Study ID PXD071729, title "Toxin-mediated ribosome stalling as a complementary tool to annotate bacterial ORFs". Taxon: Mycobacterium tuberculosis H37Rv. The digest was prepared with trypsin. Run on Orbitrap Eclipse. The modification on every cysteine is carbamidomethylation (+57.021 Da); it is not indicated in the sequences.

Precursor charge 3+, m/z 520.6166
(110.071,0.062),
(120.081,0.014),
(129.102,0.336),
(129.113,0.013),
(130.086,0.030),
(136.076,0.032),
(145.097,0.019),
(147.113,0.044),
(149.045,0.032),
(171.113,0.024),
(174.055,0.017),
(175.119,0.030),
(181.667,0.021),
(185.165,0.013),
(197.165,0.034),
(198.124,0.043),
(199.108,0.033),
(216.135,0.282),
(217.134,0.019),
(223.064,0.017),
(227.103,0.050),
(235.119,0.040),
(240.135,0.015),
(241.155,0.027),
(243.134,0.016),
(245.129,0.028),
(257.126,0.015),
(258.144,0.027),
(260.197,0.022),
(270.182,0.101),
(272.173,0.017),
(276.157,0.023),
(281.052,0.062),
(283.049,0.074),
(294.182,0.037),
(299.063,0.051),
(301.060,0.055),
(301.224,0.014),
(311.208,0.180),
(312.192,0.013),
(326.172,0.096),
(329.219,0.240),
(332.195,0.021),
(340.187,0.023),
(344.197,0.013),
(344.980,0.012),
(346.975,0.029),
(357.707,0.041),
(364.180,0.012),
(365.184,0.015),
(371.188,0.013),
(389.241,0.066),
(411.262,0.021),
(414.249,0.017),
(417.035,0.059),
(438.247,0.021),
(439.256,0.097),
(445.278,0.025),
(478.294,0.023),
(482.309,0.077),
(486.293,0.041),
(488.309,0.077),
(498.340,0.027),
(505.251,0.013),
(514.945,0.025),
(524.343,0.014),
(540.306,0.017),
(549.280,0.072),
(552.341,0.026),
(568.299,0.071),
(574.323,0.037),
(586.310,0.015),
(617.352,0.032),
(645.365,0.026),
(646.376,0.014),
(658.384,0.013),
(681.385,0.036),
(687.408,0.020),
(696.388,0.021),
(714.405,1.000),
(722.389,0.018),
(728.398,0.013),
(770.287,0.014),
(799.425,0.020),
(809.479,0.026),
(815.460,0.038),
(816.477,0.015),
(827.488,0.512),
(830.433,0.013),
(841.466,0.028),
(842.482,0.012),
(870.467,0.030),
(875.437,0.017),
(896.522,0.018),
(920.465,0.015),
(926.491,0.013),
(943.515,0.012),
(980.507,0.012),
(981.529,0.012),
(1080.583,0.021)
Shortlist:
1. HPFVVGTQAHPELK [highly likely]
Formula: C72H110N20O19; Explained intensity: 14%; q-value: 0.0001; From protein: CTP synthase (pyrG, P9WHK7); Protein's organism: Mycobacterium tuberculosis; Observed mass: 1558.828 Da; Residues the ladder does not order: H1-P2, F3-V4, G6-H10
Peak annotations: 110.071 [H immonium] | 120.081 [F immonium] | 129.102 [y1-H2O+] | 130.086 [y1-NH3+] | 147.113 [y1+] | 235.119 [b2+] | 260.197 [y2+] | 364.180 [b3-H2O+] | 389.241 [y3+] | 486.293 [y4+] | 514.945 [precursor-NH3+++] | 540.306 [y10++] | 586.310 [b11++] | 920.465 [b9-NH3+] | 980.507 [y9+]